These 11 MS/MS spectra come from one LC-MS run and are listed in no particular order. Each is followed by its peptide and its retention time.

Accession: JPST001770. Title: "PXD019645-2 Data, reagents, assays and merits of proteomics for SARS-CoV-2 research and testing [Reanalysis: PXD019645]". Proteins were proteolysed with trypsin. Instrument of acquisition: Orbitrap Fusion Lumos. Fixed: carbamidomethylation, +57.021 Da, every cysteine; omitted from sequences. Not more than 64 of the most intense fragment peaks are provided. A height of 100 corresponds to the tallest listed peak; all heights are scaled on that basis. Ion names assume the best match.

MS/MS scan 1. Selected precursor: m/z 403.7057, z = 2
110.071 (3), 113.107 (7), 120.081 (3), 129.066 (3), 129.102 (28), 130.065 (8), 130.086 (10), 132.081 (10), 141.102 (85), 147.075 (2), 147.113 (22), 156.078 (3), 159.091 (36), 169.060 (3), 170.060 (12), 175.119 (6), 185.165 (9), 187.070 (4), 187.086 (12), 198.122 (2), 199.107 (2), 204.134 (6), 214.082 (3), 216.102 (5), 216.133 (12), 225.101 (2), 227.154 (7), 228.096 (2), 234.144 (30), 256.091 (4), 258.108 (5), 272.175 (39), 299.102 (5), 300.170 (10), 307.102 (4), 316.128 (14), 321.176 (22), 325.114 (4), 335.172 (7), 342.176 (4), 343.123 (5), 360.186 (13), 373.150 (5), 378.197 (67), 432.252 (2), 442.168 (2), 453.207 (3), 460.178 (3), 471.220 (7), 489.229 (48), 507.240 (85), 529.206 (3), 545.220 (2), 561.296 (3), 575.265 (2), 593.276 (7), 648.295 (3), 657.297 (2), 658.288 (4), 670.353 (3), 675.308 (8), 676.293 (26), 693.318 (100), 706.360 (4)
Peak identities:
| m/z | ion |
|---|---|
| 129.102 | y1-H2O |
| 130.086 | y1-NH3 |
| 147.113 | y1 |
| 159.091 | Imm-W |
| 169.060 | int. EG-H2O |
| 187.070 | int. EG |
| 216.133 | y2-H2O |
| 234.144 | y2 |
| 272.175 | a2 |
| 300.170 | b2 |
| 316.128 | int. WE |
| 321.176 | y3 |
| 360.186 | y4-H2O |
| 373.150 | int. WEG |
| 378.197 | y4 |
| 460.178 | int. WEGS |
| 489.229 | y5-H2O |
| 507.240 | y5 |
| 675.308 | y6-H2O |
| 676.293 | y6-NH3 |
| 693.318 | y6 |
Best candidate: IWEGSSK
Chance of being right: 99%
Alternative assignments: none found
Eluted at 4.3 min

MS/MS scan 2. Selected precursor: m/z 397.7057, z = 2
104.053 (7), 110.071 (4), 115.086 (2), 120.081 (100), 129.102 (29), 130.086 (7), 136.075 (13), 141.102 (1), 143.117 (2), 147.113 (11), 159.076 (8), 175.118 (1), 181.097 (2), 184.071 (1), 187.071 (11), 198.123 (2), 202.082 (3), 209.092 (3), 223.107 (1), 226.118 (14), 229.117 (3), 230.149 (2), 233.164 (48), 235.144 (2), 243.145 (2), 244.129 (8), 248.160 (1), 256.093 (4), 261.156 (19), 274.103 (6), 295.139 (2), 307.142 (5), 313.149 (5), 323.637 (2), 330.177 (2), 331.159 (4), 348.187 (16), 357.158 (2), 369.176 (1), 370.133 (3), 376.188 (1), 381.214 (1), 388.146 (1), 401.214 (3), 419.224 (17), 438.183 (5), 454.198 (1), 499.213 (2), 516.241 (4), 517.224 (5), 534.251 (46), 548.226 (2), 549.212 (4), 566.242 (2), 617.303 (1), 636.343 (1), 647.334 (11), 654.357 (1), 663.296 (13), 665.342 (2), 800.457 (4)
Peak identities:
| m/z | ion |
|---|---|
| 120.081 | Imm-F |
| 129.102 | y1-H2O |
| 130.086 | y1-NH3 |
| 147.113 | y1 |
| 159.076 | int. AS |
| 184.071 | int. SN-H2O |
| 187.071 | int. DA |
| 202.082 | int. SN |
| 229.117 | int. ID |
| 233.164 | a2 |
| 243.145 | y2-H2O |
| 244.129 | y2-NH3 |
| 256.093 | int. DAS-H2O |
| 261.156 | b2 |
| 274.103 | int. DAS |
| 330.177 | y3-H2O |
| 331.159 | y3-NH3 |
| 348.187 | y3 |
| 376.188 | b3 |
| 388.146 | int. DASN |
| 401.214 | y4-H2O |
| 419.224 | y4 |
| 516.241 | b5-H2O |
| 517.224 | y5-NH3 |
| 534.251 | b5 |
| 647.334 | y6 |
Best candidate: FIDASNK
Chance of being right: 99%
Alternative assignments: none found
Eluted at 4.3 min

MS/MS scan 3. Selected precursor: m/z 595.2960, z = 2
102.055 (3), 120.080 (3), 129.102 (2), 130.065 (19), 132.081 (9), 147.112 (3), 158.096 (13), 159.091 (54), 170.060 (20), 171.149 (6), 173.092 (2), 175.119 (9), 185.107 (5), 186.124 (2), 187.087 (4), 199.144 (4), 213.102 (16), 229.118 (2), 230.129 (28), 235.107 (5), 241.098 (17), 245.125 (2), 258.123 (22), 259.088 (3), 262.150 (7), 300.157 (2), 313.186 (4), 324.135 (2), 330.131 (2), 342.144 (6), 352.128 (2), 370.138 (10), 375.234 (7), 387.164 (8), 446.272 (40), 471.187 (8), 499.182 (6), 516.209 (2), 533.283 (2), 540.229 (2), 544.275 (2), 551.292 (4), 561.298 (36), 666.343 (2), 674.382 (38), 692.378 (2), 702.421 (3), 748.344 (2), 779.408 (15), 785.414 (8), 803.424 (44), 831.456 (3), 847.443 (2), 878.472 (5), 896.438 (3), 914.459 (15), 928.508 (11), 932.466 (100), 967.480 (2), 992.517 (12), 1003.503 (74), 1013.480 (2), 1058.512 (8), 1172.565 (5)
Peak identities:
| m/z | ion |
|---|---|
| 102.055 | Imm-E |
| 159.091 | Imm-W |
| 175.119 | y1 |
| 229.118 | int. LD |
| 230.129 | a2 |
| 245.125 | y2-NH3 |
| 258.123 | b2 |
| 262.150 | y2 |
| 300.157 | int. LDA |
| 330.131 | int. AEE |
| 375.234 | y3 |
| 387.164 | b3 |
| 446.272 | y4 |
| 516.209 | b4 |
| 544.275 | y5-NH3 |
| 561.298 | y5 |
| 674.382 | y6 |
| 785.414 | y7-H2O |
| 803.424 | y7 |
| 914.459 | y8-H2O |
| 932.466 | y8 |
| 1003.503 | y9 |
Best candidate: WAEELDALSR
Chance of being right: 99%
Alternative assignments: none found
Eluted at 11.3 min

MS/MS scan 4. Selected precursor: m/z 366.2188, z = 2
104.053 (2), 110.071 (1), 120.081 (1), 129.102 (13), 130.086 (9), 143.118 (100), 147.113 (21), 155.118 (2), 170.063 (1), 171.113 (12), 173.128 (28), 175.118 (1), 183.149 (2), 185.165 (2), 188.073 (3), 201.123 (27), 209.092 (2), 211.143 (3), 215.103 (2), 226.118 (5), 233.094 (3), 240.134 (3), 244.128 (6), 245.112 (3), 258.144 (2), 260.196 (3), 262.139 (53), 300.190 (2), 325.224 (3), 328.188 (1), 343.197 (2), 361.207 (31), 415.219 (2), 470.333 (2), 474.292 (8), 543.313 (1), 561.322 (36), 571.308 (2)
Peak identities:
| m/z | ion |
|---|---|
| 129.102 | y1-H2O |
| 130.086 | y1-NH3 |
| 143.118 | a2 |
| 147.113 | y1 |
| 171.113 | b2 |
| 173.128 | int. LS-CO |
| 201.123 | int. LS |
| 215.103 | int. VD |
| 240.134 | b3-H2O |
| 244.128 | y2-H2O |
| 245.112 | y2-NH3 |
| 258.144 | b3 |
| 262.139 | y2 |
| 300.190 | int. SLV |
| 328.188 | int. LVD |
| 343.197 | y3-H2O |
| 361.207 | y3 |
| 415.219 | int. SLVD |
| 474.292 | y4 |
| 543.313 | y5-H2O |
| 561.322 | y5 |
Best candidate: GLSLVDK
Chance of being right: 95%
Alternative assignments: none found
Eluted at 7.2 min

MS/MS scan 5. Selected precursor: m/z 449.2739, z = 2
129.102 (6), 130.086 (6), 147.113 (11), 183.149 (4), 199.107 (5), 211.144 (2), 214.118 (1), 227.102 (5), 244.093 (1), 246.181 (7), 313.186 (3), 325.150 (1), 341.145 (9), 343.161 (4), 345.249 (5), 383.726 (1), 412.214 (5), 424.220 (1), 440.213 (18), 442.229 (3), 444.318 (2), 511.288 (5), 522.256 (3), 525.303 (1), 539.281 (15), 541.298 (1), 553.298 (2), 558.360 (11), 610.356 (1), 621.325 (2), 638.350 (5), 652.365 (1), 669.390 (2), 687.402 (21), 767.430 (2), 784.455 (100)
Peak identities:
| m/z | ion |
|---|---|
| 129.102 | y1-H2O |
| 130.086 | y1-NH3 |
| 147.113 | y1 |
| 183.149 | a2 |
| 199.107 | int. PE-CO |
| 211.144 | b2 |
| 214.118 | int. NV |
| 227.102 | int. PE |
| 244.093 | int. EN |
| 246.181 | y2 |
| 313.186 | int. NVV |
| 325.150 | int. ENV-H2O |
| 341.145 | int. PEN |
| 343.161 | int. ENV |
| 345.249 | y3 |
| 383.726 | y7-H2O^2 |
| 440.213 | int. PENV |
| 442.229 | int. ENVV |
| 444.318 | y4 |
| 525.303 | a5 |
| 539.281 | int. PENVV |
| 553.298 | b5 |
| 558.360 | y5 |
| 638.350 | int. PENVVV |
| 652.365 | b6 |
| 669.390 | y6-H2O |
| 687.402 | y6 |
| 767.430 | y7-NH3 |
| 784.455 | y7 |
Best candidate: LPENVVVK
Chance of being right: 99%
Alternative assignments: none found
Eluted at 7.2 min

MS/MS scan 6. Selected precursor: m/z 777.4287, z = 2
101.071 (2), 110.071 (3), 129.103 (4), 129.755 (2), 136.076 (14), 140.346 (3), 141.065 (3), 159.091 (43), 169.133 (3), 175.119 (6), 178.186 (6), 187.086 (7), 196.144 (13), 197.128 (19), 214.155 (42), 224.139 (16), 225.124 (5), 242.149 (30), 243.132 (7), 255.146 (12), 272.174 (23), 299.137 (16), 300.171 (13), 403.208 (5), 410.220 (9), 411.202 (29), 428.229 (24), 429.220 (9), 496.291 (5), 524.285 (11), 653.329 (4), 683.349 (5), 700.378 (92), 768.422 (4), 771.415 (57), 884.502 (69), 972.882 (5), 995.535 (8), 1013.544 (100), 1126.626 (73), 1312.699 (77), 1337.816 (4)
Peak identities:
| m/z | ion |
|---|---|
| 101.071 | a1 |
| 159.091 | Imm-W |
| 175.119 | y1 |
| 214.155 | a2 |
| 224.139 | b2-H2O |
| 225.124 | b2-NH3 |
| 242.149 | b2 |
| 243.132 | int. IE |
| 255.146 | y2-NH3 |
| 272.174 | y2 |
| 300.171 | int. LW |
| 403.208 | y3 |
| 410.220 | b3-H2O |
| 411.202 | b3-NH3 |
| 428.229 | b3 |
| 524.285 | b4-NH3 |
| 653.329 | b5-NH3 |
| 683.349 | y6-NH3 |
| 700.378 | y6 |
| 768.422 | precursor-H2O^2 |
| 771.415 | y7 |
| 884.502 | y8 |
| 995.535 | y9-H2O |
| 1013.544 | y9 |
| 1126.626 | y10 |
| 1312.699 | y11 |
Best candidate: QLWIELAPLSMPR
Chance of being right: 99%
Alternative assignments: none found
Eluted at 16.4 min

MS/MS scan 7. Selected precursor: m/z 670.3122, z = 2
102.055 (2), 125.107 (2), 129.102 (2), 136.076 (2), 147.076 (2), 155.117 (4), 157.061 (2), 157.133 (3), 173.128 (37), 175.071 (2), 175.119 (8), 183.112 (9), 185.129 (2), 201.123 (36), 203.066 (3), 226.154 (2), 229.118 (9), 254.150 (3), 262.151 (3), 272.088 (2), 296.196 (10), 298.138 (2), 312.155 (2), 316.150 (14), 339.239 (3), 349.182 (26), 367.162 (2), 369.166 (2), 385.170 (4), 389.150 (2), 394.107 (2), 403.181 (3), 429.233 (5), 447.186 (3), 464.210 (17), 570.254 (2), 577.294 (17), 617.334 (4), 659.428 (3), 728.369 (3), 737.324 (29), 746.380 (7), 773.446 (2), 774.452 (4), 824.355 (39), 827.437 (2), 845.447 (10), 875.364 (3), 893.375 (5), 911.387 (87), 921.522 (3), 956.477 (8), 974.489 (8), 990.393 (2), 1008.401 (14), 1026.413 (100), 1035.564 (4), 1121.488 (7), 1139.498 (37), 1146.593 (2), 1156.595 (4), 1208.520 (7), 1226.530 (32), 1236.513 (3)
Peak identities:
| m/z | ion |
|---|---|
| 147.076 | int. SS-CO |
| 157.061 | int. SS-H2O |
| 173.128 | a2 |
| 175.071 | int. SS |
| 175.119 | y1 |
| 183.112 | b2-H2O |
| 201.123 | b2 |
| 203.066 | int. DS |
| 229.118 | int. LD |
| 262.151 | y2 |
| 296.196 | b3-H2O |
| 298.138 | int. SLD-H2O |
| 316.150 | int. SLD |
| 349.182 | y3 |
| 369.166 | y6^2 |
| 389.150 | int. CLD |
| 403.181 | int. SLDS |
| 429.233 | b4 |
| 447.186 | y4-NH3 |
| 464.210 | y4 |
| 570.254 | y10^2 |
| 577.294 | y5 |
| 737.324 | y6 |
| 824.355 | y7 |
| 893.375 | y8-H2O |
| 911.387 | y8 |
| 1008.401 | y9-H2O |
| 1026.413 | y9 |
| 1121.488 | y10-H2O |
| 1139.498 | y10 |
| 1208.520 | y11-H2O |
| 1226.530 | y11 |
Best candidate: LSLDSSCLDSSR
Chance of being right: 99%
Alternative assignments: none found
Eluted at 9.0 min

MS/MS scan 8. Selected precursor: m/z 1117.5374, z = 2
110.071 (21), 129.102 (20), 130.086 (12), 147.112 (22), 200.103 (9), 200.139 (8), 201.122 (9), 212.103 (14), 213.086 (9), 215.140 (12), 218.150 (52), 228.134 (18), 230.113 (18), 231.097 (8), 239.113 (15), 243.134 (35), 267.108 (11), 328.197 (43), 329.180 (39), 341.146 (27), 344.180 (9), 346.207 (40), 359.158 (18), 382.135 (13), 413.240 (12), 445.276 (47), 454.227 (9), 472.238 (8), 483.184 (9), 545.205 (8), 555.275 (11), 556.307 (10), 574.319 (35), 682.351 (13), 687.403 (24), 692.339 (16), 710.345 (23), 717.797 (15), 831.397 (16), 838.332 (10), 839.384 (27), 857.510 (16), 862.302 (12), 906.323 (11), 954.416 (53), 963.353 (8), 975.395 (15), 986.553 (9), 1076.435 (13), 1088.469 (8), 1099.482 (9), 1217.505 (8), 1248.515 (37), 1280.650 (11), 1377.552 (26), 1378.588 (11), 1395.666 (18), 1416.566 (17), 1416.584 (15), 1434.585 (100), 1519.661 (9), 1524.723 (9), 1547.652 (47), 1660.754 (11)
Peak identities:
| m/z | ion |
|---|---|
| 110.071 | Imm-H |
| 129.102 | y1-H2O |
| 130.086 | y1-NH3 |
| 147.112 | y1 |
| 200.103 | int. QA |
| 200.139 | y2-H2O |
| 201.122 | y2-NH3 |
| 212.103 | b3-H2O |
| 213.086 | int. TE-H2O |
| 215.140 | int. LT |
| 218.150 | y2 |
| 228.134 | int. VQ |
| 230.113 | b3 |
| 231.097 | int. TE |
| 239.113 | int. TH |
| 243.134 | int. EL |
| 267.108 | int. HE |
| 328.197 | y3-H2O |
| 329.180 | y3-NH3 |
| 341.146 | b4-H2O |
| 344.180 | int. TEL |
| 346.207 | y3 |
| 359.158 | b4 |
| 382.135 | int. HED |
| 413.240 | int. EGIL |
| 445.276 | y4 |
| 454.227 | b5-H2O |
| 472.238 | b5 |
| 483.184 | int. THED |
| 555.275 | b6-H2O |
| 556.307 | y5-H2O |
| 574.319 | y5 |
| 682.351 | a7 |
| 687.403 | y6 |
| 692.339 | b7-H2O |
| 710.345 | b7 |
| 717.797 | b13^2 |
| 831.397 | y14^2 |
| 839.384 | b8 |
| 857.510 | y8 |
| 954.416 | b9 |
| 986.553 | y9 |
| 1099.482 | b10-H2O |
| 1248.515 | b11 |
| 1280.650 | y11 |
| 1377.552 | b12 |
| 1395.666 | y12 |
| 1416.566 | b13-H2O |
| 1434.585 | b13 |
| 1519.661 | a14 |
| 1524.723 | y13 |
| 1547.652 | b14 |
| 1660.754 | b15 |
Best candidate: GATELTHEDYMEGILEVQAK
Chance of being right: 99%
Alternative assignments: none found
Eluted at 12.2 min

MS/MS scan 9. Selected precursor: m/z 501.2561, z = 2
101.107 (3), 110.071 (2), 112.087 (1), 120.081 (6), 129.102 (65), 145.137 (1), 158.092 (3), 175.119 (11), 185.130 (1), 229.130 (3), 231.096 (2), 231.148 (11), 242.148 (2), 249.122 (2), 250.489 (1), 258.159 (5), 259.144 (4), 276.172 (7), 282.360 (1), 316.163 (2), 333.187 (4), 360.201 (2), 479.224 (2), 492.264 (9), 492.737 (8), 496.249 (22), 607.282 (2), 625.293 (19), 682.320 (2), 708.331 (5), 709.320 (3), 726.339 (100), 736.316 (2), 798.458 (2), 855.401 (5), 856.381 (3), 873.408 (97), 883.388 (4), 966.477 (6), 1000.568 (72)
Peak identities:
| m/z | ion |
|---|---|
| 101.107 | a1 |
| 112.087 | Imm-R-NH3 |
| 120.081 | Imm-F |
| 158.092 | y1-NH3 |
| 175.119 | y1 |
| 229.130 | y2-NH3 |
| 231.096 | int. TE |
| 249.122 | int. FT |
| 258.159 | b2-H2O |
| 259.144 | b2-NH3 |
| 276.172 | b2 |
| 316.163 | y3-NH3 |
| 333.187 | y3 |
| 479.224 | y4-NH3 |
| 492.737 | precursor-NH3^2 |
| 496.249 | y4 |
| 607.282 | y5-H2O |
| 625.293 | y5 |
| 708.331 | y6-H2O |
| 709.320 | y6-NH3 |
| 726.339 | y6 |
| 855.401 | y7-H2O |
| 856.381 | y7-NH3 |
| 873.408 | y7 |
Best candidate: KFTEYSAR
Chance of being right: 99%
Alternative assignments: none found
Eluted at 3.7 min

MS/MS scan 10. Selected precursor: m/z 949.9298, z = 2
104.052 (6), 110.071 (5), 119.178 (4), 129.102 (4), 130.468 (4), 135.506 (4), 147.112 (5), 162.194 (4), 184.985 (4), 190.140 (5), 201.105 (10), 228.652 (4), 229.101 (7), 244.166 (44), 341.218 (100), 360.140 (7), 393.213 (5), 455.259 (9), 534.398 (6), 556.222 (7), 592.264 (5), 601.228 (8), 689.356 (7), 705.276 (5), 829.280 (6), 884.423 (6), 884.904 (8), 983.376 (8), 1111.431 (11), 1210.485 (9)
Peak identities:
| m/z | ion |
|---|---|
| 104.052 | Imm-M |
| 110.071 | Imm-H |
| 129.102 | y1-H2O |
| 147.112 | y1 |
| 201.105 | a2 |
| 229.101 | b2 |
| 244.166 | y2 |
| 341.218 | y3 |
| 360.140 | b3 |
| 455.259 | y4 |
| 556.222 | b9^2 |
| 601.228 | int. PMENE |
| 689.356 | y6 |
| 829.280 | b7-NH3 |
| 884.423 | y15^2 |
| 983.376 | b8 |
| 1111.431 | b9 |
| 1210.485 | b10 |
Best candidate: MPMENENHQVFSNPPK
Chance of being right: 99%
Alternative assignments: none found
Eluted at 7.1 min

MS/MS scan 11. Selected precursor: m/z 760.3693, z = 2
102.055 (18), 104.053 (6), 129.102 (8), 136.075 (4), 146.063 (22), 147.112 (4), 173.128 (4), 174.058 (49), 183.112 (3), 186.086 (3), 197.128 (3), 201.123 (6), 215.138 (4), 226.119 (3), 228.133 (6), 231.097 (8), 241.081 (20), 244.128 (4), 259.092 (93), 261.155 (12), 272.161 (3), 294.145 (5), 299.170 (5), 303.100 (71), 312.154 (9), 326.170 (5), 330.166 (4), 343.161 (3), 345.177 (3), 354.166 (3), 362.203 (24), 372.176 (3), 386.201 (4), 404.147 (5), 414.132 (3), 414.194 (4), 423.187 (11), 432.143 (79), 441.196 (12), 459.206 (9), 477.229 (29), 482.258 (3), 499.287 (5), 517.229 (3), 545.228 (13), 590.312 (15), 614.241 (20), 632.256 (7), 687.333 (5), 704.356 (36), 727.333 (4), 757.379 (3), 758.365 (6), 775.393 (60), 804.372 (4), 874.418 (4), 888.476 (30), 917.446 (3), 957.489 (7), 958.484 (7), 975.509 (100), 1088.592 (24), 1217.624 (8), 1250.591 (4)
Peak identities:
| m/z | ion |
|---|---|
| 102.055 | Imm-E |
| 104.053 | Imm-M |
| 129.102 | y1-H2O |
| 146.063 | a1 |
| 147.112 | y1 |
| 173.128 | int. IS-CO |
| 174.058 | b1 |
| 183.112 | int. IS-H2O |
| 186.086 | int. AN |
| 201.123 | int. IS |
| 228.133 | int. NL |
| 231.097 | int. EE-CO |
| 241.081 | int. EE-H2O |
| 244.128 | y2-NH3 |
| 259.092 | int. EE |
| 261.155 | y2 |
| 272.161 | int. SLA |
| 299.170 | int. LAN |
| 303.100 | b2 |
| 312.154 | int. EIS-H2O |
| 330.166 | int. EIS |
| 343.161 | int. NLD |
| 345.177 | y3-NH3 |
| 354.166 | int. EEI-H2O |
| 362.203 | y3 |
| 372.176 | int. EEI |
| 386.201 | int. SLAN |
| 404.147 | a3 |
| 414.132 | b3-H2O |
| 414.194 | int. ANLD |
| 432.143 | b3 |
| 459.206 | int. EEIS |
| 477.229 | y4 |
| 517.229 | a4 |
| 545.228 | b4 |
| 590.312 | y5 |
| 614.241 | b5-H2O |
| 632.256 | b5 |
| 687.333 | y6-NH3 |
| 704.356 | y6 |
| 727.333 | b6-H2O |
| 757.379 | y7-H2O |
| 758.365 | y7-NH3 |
| 775.393 | y7 |
| 888.476 | y8 |
| 958.484 | y9-NH3 |
| 975.509 | y9 |
| 1088.592 | y10 |
| 1217.624 | y11 |
Best candidate: [Acetyl]-MEEISLANLDTNK
Chance of being right: 99%
Alternative assignments: none found
Eluted at 15.9 min